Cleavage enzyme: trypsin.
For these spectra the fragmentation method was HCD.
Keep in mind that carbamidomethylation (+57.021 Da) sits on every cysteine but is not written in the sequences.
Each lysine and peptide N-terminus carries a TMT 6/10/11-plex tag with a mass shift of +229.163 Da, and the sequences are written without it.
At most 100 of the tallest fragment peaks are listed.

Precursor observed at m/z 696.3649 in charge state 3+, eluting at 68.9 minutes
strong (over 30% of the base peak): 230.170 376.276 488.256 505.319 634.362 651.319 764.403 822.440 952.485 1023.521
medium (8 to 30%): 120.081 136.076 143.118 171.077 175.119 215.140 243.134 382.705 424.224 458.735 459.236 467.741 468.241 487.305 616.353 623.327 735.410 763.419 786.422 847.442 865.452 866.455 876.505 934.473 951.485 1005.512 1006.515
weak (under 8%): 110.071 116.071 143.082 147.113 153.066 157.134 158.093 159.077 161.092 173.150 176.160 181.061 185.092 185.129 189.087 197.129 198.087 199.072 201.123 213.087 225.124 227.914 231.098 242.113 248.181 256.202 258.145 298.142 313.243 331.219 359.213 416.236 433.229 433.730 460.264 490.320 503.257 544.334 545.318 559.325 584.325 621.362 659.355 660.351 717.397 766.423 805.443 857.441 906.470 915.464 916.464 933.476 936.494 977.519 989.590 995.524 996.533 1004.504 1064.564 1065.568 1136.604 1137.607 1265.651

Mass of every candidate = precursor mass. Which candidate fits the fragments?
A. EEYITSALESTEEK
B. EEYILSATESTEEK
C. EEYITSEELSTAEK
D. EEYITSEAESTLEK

Option: A; peptide: EEYITSALESTEEK. Matched b and y ions by option: 16 for A, 12 for B, 8 for C and 8 for D.

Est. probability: 0.99
Identified fragments:
ion	m/z
Y immonium	136.08
internal AL-CO	157.13
internal SA	159.08
internal TS-CO	161.09
internal TS-H2O	171.08
internal AL	185.13
internal TS	189.09
internal IT-H2O	197.13
internal TE-H2O	213.09
internal IT	215.14
internal LE-H2O	225.12
whole tag	230.17
internal TE	231.10
internal LE	243.13
a1	331.22
b1	359.21
y1	376.28
a2	460.26
y2-H2O	487.31
b2	488.26
y2	505.32
y3-H2O	616.35
a3	623.33
y3	634.36
b3	651.32
y4-H2O	717.40
y4	735.41
b4	764.40
y5	822.44
b5-H2O	847.44
b5	865.45
b5 isotope	866.46
y6-H2O	933.48
b6-H2O	934.47
y6	951.49
b6	952.49
a7	995.52
b7-H2O	1005.51
b7-H2O isotope	1006.52
b7	1023.52
y7	1064.56
b8	1136.60
b8 isotope	1137.61
b9	1265.65